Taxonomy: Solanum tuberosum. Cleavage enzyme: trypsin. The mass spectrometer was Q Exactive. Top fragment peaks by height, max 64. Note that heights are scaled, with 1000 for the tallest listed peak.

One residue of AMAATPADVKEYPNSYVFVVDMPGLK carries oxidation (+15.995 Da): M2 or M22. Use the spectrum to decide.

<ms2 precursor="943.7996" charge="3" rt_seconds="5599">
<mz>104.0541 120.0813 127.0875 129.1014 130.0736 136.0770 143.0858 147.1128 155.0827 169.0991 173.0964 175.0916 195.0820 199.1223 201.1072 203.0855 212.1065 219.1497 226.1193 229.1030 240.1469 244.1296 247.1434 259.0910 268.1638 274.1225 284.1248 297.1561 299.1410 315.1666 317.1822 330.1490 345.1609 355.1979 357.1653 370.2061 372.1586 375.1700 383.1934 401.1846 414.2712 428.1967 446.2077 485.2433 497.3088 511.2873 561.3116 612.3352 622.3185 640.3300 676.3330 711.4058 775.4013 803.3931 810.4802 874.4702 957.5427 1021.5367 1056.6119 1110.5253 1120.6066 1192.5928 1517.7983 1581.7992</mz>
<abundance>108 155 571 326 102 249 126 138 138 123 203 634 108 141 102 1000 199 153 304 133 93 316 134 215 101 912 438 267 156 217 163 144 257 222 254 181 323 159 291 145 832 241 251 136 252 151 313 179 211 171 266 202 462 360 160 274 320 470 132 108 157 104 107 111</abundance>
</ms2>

The modified residue is M22: AMAATPADVKEYPNSYVFVVDM(+15.99)PGLK. Compatible with b2 at 203.0855, b3 at 274.1225 and y9 at 1021.5367: M22. Not compatible: M2.

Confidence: 0.99
Peaks accounted for: 104.0541 (imm. M); 120.0813 (imm. F); 127.0875 (internal-PG-CO); 129.1014 (y1-H2O); 136.0770 (imm. Y); 147.1128 (y1); 155.0827 (internal-PG); 169.0991 (internal-PA); 175.0916 (a2); 203.0855 (b2); 219.1497 (internal-VF-CO); 226.1193 (internal-AAT-H2O); 244.1296 (internal-AAT); 247.1434 (internal-VF); 268.1638 (internal-PGL); 274.1225 (b3); 284.1248 (internal-PAD); 345.1609 (b4); 375.1700 (internal-MAAT); 383.1934 (internal-PADV); 414.2712 (y4); 428.1967 (b5-H2O); 446.2077 (b5); 497.3088 (y5-CH4SO); 511.2873 (internal-PADVK); 561.3116 (y5); 612.3352 (y6-CH4SO); 640.3300 (internal-PADVKE); 676.3330 (y6); 711.4058 (y7-CH4SO); 775.4013 (y7); 874.4702 (y8); 957.5427 (y9-CH4SO); 1021.5367 (y9); 1056.6119 (y10-CH4SO); 1120.6066 (y10); 1192.5928 (y21^2); 1517.7983 (y14-CH4SO); 1581.7992 (y14)